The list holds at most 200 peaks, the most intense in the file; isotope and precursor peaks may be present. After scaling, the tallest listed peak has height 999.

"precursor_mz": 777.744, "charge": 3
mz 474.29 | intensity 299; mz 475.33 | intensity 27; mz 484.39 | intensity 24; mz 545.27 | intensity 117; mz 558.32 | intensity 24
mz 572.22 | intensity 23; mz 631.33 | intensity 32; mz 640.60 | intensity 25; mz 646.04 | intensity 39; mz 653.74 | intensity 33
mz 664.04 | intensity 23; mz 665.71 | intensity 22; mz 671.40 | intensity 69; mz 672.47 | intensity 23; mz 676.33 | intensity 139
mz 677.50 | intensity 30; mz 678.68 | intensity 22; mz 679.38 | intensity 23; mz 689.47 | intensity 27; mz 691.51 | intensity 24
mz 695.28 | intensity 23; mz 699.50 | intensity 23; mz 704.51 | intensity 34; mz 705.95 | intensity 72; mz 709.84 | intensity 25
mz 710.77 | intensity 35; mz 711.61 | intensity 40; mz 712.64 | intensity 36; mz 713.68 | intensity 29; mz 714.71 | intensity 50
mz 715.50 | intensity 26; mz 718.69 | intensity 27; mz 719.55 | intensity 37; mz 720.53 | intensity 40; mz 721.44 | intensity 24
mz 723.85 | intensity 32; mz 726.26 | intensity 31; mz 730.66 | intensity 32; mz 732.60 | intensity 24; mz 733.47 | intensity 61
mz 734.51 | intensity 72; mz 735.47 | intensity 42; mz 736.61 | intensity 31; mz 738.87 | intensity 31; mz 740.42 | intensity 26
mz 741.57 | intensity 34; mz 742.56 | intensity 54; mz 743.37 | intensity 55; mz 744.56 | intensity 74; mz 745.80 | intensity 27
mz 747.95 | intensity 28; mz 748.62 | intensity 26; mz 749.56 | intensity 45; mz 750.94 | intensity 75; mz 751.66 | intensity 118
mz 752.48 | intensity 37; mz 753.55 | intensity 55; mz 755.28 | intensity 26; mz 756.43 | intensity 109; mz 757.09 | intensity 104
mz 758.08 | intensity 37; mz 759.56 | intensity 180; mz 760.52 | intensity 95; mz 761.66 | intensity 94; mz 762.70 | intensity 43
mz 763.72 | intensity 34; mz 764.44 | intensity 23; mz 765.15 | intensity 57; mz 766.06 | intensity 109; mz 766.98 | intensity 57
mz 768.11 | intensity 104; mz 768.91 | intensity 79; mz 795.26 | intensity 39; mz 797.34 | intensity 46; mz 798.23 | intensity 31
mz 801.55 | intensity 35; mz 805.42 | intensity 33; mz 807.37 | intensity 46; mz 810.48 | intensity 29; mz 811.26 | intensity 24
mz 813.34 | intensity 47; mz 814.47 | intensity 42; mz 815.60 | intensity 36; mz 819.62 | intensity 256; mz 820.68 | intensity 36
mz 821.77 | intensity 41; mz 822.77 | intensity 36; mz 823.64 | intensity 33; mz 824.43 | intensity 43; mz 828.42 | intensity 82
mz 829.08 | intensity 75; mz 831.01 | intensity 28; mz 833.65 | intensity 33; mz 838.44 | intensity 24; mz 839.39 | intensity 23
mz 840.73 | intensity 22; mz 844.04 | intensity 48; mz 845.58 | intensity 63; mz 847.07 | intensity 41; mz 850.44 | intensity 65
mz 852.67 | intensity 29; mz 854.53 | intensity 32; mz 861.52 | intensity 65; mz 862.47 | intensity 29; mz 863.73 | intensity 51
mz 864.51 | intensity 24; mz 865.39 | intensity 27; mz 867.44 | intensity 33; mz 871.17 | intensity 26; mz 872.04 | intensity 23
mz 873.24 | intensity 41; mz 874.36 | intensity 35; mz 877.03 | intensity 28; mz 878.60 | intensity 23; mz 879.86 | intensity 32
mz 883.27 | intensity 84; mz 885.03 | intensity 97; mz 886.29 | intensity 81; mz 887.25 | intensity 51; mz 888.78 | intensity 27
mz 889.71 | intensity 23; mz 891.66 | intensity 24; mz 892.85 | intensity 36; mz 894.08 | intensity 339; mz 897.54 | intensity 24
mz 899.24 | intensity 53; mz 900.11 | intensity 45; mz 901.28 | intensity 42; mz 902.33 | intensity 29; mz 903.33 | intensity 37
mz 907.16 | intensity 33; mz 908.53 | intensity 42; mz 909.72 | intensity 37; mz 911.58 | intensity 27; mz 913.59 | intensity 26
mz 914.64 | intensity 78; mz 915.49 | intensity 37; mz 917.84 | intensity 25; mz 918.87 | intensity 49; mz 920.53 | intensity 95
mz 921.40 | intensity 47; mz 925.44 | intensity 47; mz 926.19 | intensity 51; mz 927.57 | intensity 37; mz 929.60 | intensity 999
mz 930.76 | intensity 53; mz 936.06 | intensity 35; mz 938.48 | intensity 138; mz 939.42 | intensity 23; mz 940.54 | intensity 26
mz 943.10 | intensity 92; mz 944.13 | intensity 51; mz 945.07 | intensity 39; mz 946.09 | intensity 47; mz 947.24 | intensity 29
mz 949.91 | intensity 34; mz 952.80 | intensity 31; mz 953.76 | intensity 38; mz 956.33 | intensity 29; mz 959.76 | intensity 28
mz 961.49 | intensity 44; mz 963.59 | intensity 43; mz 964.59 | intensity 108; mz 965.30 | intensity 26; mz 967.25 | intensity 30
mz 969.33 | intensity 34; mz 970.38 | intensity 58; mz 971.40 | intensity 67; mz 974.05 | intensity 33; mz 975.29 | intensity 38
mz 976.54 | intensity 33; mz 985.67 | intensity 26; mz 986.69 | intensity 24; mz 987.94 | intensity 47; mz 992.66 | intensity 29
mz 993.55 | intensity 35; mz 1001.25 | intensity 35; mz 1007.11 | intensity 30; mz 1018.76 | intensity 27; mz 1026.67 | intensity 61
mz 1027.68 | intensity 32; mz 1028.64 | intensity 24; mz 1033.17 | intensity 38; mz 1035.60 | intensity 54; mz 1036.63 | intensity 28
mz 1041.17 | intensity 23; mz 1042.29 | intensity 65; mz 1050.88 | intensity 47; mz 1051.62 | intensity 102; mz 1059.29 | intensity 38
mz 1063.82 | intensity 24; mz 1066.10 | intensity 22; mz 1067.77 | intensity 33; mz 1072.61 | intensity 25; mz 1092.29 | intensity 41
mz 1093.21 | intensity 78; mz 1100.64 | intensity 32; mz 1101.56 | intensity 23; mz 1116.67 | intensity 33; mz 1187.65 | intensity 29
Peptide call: MVLVDLPGIISTETSVMAPETK
P(correct): 99%
Also possible: -
PTMs: none
Chemical formula: C102H175N23O34S2
Monoisotopic mass: 2330.2113 Da
Share of listed intensity explained: 27%
Labelled peaks: 474.29 [y4] | 545.27 [y5] | 676.33 [y6] | 558.32 [b5] | 671.40 [b6] | 938.48 [b9] | 1051.62 [b10] | 828.42 [b16^2] | 894.08 [b17^2] | 929.60 [b18^2] | 819.62 [b16-H2O^2] | 885.03 [b17-H2O^2] | 920.53 [b9-H2O or b18-H2O^2] | 475.33 [y4 isotope] | 672.47 [b6 isotope] | 677.50 [y6 isotope] | 939.42 [b9 isotope]

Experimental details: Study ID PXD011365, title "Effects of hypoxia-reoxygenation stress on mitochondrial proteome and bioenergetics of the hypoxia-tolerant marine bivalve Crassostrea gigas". Derived from Magallana gigas. Proteolytic enzyme: trypsin. Fragment masses are of low resolution, good to about 0.5 m/z.